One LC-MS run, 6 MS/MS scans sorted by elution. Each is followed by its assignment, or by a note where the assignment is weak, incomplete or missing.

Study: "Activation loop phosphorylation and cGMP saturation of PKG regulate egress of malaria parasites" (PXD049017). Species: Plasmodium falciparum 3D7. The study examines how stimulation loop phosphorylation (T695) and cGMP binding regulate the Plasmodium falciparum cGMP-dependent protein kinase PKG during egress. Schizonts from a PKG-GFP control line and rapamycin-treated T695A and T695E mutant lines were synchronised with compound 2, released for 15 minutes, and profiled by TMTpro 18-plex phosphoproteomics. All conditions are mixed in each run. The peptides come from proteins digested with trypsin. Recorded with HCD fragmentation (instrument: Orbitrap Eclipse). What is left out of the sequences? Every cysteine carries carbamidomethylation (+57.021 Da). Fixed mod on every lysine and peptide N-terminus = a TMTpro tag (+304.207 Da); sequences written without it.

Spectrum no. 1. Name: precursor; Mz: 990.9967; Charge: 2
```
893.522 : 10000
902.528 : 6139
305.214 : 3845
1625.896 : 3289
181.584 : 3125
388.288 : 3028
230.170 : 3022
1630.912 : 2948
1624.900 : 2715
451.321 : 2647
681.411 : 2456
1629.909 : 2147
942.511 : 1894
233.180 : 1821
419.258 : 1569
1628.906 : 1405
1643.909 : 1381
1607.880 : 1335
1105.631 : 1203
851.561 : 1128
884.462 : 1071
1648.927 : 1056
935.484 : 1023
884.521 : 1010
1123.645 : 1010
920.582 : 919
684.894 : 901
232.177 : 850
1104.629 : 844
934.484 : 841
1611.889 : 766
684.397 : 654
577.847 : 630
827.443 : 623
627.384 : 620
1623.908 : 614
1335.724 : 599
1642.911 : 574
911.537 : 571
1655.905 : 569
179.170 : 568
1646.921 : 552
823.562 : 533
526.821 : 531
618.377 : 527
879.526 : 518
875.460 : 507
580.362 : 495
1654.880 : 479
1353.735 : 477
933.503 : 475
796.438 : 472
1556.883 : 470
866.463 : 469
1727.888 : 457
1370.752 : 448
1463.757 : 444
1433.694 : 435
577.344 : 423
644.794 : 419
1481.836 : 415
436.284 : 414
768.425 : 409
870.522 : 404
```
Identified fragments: y1 +K (451.32); y2 +E (580.36); y3 +T (681.41); y4 +D (796.44); b1 +N (419.26); b2 +K (851.56); b3-H3PO4 (920.58); a2 (823.56); tag ion (305.21)
Match: NKS(+79.97)S(+79.97)DTEK
Confidence in the match: 0.90
Backbone bonds with an ion: 6 of 7
Protein match: 1-phosphatidylinositol 4-kinase (PF3D7_0509800, Q8I406)

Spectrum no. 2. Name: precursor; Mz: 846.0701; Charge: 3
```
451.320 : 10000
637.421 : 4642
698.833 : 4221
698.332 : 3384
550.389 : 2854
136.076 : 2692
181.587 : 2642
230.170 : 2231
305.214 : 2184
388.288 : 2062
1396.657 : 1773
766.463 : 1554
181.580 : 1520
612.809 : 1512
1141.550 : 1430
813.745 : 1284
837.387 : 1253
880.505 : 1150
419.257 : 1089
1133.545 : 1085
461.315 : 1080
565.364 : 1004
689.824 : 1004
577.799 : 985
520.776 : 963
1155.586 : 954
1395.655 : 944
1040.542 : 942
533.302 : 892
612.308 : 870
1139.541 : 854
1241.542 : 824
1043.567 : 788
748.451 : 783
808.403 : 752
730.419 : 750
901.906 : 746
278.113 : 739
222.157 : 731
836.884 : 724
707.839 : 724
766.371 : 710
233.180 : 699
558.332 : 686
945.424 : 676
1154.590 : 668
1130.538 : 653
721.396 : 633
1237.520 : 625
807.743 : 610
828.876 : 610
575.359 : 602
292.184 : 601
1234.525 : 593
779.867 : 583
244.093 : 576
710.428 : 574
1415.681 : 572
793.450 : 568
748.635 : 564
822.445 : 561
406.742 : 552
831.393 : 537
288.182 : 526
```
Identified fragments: y1 +K (451.32); y2 +V (550.39); y3 +S (637.42); y4 +E (766.46); y5 +N (880.51); y6 +Y (1043.57); b1 +R (461.32); b2 +N (575.36); b2 2+ (288.18); b6 (1040.54); b6 2+ (520.78); b7 +N (1154.59); b7 2+ (577.80); y4-H2O (748.45); b2-NH3 (558.33); b3-NH3 (721.40); b4-NH3 (822.45); b8-H3PO4 2+ (612.31); b10-H3PO4 (1395.66); b10-H3PO4 2+ (698.33); b11-H3PO4 2+ (779.87); b12-H3PO4 2+ (836.88); a3 (710.43); int NE (244.09); int NY (278.11); imm. Y (136.08); tag ion (305.21); b10-H3PO4 2+ iso1 (698.83); b12-H3PO4 2+ iso1 (837.39); b7 iso1 (1155.59)
Match: RNYTSNNS(+79.97)GDYNESVK
Confidence in the match: 0.99
Backbone bonds with an ion: 10 of 15
Protein match: E3 ubiquitin-protein ligase CHIP (PF3D7_0707700, Q8IC12)

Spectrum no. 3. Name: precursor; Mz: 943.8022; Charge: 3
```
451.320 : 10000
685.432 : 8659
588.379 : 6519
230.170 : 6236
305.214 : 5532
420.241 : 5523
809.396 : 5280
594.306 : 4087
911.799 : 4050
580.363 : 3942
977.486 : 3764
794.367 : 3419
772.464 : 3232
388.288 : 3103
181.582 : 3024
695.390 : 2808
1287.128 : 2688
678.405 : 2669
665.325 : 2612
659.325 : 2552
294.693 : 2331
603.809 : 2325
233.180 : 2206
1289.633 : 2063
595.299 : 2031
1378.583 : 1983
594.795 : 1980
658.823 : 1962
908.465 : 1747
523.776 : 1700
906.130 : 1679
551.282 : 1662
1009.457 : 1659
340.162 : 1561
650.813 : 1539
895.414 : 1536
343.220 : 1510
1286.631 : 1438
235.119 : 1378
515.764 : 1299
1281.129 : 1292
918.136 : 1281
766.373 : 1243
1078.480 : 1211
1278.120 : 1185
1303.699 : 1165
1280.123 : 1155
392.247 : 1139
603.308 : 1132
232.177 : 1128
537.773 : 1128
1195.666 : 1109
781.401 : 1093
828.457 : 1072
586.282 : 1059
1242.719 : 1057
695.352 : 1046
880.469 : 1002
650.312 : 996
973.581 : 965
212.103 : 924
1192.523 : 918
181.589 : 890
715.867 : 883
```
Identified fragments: y1 +K (451.32); y2 +H (588.38); y2 2+ (294.69); y3 +P (685.43); y3 2+ (343.22); y4 +S (772.46); b1 +S (392.25); b3 +SD (594.31); b4 +T (695.35); b5 +N (809.40); b6 +V (908.47); b7-H3PO4 (977.49); a5 (781.40); a6 (880.47); int PNQ (340.16); tag ion (305.21)
Match: SSDTNVS(+79.97)PNQINDTTVSPHK
Confidence in the match: 0.99
Backbone bonds with an ion: 9 of 19
Protein match: Proteasome activator complex subunit 4, putative (PF3D7_0812100, Q8IAV6)

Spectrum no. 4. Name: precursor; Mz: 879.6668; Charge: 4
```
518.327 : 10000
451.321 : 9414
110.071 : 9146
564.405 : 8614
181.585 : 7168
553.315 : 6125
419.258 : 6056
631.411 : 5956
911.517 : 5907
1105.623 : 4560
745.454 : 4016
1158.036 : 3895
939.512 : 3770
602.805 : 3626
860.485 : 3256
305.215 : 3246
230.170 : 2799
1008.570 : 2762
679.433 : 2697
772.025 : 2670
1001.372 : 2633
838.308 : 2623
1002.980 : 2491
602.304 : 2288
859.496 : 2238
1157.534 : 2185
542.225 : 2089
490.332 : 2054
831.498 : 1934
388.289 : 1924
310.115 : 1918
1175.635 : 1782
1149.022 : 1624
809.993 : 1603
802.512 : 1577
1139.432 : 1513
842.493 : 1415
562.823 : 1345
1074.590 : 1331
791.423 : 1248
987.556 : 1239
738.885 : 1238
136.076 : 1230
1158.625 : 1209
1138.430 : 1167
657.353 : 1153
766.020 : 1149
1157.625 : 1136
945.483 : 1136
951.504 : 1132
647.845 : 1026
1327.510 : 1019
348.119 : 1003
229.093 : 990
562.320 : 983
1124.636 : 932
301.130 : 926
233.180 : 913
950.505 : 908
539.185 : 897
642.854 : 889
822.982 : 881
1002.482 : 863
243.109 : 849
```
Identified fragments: y1 +K (451.32); y2 +L (564.41); y3 +D (679.43); y4 +Y (842.49); y7 2+ +PPS(+79.97) (602.30); b1 +N (419.26); b2 +V (518.33); b3 +I (631.41); b4 +N (745.45); b5 +N (859.50); b6 +Q (987.56); b7 +S (1074.59); b8 +T (1175.64); b15 2+ (1002.48); y5-H3PO4 (911.52); y6-H3PO4 (1008.57); y7-H3PO4 (1105.62); y7-H3PO4 2+ (553.32); b8-H2O (1157.63); b9-H2O 2+ (647.85); a2 (490.33); a5 (831.50); int NN (229.09); int NQ (243.11); int HY (301.13); int DHG (310.12); imm. H (110.07); imm. Y (136.08); tag ion (305.22); b8-H2O iso1 (1158.63)
Match: NVINNQSTHYGNQNDHGDPPS(+79.97)YDLK
Confidence in the match: 0.99
Backbone bonds with an ion: 14 of 24
Protein match: Pre-mRNA-splicing factor CWC2, putative (PF3D7_0515000, Q8I3V8)

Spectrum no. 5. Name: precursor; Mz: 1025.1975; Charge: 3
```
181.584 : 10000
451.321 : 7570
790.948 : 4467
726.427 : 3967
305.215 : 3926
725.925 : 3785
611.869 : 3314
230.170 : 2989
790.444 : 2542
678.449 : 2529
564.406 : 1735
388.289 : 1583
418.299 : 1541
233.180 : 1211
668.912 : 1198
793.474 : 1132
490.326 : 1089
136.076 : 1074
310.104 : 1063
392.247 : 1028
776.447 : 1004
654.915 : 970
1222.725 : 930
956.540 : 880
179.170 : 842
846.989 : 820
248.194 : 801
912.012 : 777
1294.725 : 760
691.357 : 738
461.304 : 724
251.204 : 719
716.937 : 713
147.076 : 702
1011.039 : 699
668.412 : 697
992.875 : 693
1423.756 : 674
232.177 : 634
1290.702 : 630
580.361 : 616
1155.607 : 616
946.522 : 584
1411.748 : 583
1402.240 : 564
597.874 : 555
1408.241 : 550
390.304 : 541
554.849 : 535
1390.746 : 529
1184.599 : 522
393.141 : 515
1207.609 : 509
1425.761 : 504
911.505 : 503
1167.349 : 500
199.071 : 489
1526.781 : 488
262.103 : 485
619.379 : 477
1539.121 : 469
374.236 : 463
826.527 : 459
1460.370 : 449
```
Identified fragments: y1 +K (451.32); y2 +I (564.41); y3 +N (678.45); y4 +D (793.47); y5 +Y (956.54); b1 +I (418.30); b3 2+ +KE (490.33); b4 2+ +E (554.85); b5 +N (1222.73); b5 2+ (611.87); b6 2+ +I (668.41); b7 2+ +D (725.93); b8 2+ +E (790.44); b9 2+ +I (846.99); b10 2+ +E (911.51); y4-NH3 (776.45); a1 (390.30); int YDN (393.14); imm. Y (136.08); tag ion (305.22); b7 2+ iso1 (726.43); b8 2+ iso1 (790.95); b10 2+ iso1 (912.01)
Match: IKEENIDEIES(+79.97)EYDNIK
Confidence in the match: 0.95
Backbone bonds with an ion: 14 of 16
Protein match: Myosin E, putative (PF3D7_0613900, C6KSY1)

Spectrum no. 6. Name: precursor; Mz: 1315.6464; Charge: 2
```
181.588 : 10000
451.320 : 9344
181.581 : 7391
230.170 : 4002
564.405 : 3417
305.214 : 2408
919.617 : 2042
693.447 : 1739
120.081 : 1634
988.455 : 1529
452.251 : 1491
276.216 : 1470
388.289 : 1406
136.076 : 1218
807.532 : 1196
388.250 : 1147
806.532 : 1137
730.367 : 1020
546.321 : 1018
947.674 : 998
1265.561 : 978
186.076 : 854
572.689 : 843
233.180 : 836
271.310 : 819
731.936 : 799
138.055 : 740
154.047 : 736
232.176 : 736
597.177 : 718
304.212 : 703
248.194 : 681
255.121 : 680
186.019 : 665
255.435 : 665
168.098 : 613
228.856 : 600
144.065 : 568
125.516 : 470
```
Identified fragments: y1 +K (451.32); y2 +I (564.41); y3 +E (693.45); y4 +L (806.53); y5 +I (919.62); b1 +M(+15.99) (452.25); y10-H2O 2+ (731.94); b3-CH4SO (546.32); imm. F (120.08); tag ion (305.21)
Match: M(+15.99)TGS(+79.97)DEEFEIGDILEIK
Confidence in the match: 0.65
Lower-ranked matches: M(+15.99)T(+79.97)GSDEEFEIGDILEIK (0.20)
These differ only in where the modification sits.
Protein match: Heterochromatin protein 1 (PF3D7_1220900, Q8I5K4)